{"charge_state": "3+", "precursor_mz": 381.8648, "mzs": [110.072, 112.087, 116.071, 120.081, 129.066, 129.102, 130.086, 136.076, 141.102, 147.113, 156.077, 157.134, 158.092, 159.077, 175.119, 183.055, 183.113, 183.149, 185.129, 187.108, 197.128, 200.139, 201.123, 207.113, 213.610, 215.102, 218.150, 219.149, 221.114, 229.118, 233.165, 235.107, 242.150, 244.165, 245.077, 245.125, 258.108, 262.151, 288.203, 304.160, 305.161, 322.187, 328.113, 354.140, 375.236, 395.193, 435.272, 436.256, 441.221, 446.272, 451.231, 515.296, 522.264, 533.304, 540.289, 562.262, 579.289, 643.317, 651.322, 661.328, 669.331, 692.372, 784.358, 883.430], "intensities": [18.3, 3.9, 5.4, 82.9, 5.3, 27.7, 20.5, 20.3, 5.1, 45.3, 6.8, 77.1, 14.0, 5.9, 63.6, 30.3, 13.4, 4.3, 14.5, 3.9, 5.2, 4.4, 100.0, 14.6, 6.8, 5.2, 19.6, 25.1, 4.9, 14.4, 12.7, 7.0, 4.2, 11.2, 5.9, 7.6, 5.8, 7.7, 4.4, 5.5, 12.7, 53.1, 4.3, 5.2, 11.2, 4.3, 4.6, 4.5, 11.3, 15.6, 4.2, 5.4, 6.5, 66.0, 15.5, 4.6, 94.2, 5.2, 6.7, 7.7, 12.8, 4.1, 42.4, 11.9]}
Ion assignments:
Imm-H: 110.072
Imm-R-17: 112.087
Imm-F: 120.081
y1-17: 158.092
y1: 175.119
y3(2+): 221.114
a2: 233.165
y2: 304.160
y3: 441.221
y4: 540.289
y5-18: 651.322
y5: 669.331
y6: 784.358
y7: 883.430
Peptide candidates:
  IFVDEVHER | 99%
Formula: C51H78N14O16
Error: +0.5 ppm
Cleavages seen: 7 of 8
Measured neutral mass: 1142.573 Da

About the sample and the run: Species in the dataset: Spodoptera frugiperda and Trichoplusia ni. Enzyme used for proteolysis: trypsin. These are deconvoluted peaks, so an ion of higher charge, the precursor included, can appear at its 1+ m/z.